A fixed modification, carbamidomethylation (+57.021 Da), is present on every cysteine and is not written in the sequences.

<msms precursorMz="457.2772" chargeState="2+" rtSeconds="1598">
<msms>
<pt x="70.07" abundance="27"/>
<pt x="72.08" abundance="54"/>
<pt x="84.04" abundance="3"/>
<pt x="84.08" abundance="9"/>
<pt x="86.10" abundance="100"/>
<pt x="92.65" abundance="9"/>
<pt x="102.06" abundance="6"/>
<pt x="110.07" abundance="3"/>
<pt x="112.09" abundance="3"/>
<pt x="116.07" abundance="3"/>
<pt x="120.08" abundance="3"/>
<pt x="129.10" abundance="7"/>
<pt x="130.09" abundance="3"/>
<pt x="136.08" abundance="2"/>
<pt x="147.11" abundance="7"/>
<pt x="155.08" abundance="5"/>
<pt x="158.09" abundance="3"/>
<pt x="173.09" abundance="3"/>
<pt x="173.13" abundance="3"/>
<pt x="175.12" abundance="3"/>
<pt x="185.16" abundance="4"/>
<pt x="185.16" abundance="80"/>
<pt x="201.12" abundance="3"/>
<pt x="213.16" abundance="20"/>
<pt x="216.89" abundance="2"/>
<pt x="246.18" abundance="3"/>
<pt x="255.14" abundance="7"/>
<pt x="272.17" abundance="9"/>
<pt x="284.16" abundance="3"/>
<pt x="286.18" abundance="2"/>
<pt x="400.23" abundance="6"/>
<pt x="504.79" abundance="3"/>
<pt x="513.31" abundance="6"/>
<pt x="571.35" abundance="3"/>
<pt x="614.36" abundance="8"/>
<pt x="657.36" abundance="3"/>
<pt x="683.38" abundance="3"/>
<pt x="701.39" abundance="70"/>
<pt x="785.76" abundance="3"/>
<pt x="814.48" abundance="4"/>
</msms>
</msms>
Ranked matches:
1. VISTIQPR (prob. 99%)
Theoretical neutral mass: 912.5393 Da; Error: +0.6 ppm; Share of listed intensity explained: 83%; Cleavages seen: 7 of 7; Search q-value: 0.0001; Species: Sparus aurata
Fragment matches: 70.07 = immonium P | 72.08 = immonium V | 84.04 = immonium Q-17 | 86.10 = immonium L/I | 112.09 = immonium R-17 | 158.09 = y1-17 | 173.13 = int IS-28 | 175.12 = y1 | 185.16 = a2 | 201.12 = int IS | 213.16 = b2 | 255.14 = y2-17 | 272.17 = y2 | 400.23 = y3 | 513.31 = y4 | 614.36 = y5 | 683.38 = y6-18 | 701.39 = y6 | 814.48 = y7

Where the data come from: The sample under study is from Sparus aurata. Experimental condition: material: skin mucus; treatment: hypoxia. Enzyme: trypsin. Instrument | Q Exactive.